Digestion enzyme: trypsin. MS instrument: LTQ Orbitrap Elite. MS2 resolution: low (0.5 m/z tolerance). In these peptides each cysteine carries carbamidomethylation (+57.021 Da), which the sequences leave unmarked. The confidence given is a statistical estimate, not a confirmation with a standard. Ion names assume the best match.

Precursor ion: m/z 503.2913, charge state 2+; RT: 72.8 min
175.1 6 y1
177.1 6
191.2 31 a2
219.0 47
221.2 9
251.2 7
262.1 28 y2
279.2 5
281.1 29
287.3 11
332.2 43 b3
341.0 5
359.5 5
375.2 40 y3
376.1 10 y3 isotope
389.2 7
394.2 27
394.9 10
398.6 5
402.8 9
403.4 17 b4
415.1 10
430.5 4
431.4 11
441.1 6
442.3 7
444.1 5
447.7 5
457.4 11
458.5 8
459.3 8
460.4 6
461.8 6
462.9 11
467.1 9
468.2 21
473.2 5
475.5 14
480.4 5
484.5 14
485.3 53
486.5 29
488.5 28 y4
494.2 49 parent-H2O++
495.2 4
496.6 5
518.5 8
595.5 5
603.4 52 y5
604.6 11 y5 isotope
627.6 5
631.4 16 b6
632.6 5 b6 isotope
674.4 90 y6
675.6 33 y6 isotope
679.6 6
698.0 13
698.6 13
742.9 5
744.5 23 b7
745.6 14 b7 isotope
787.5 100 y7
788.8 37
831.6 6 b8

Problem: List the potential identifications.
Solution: AFLADILSR (secure)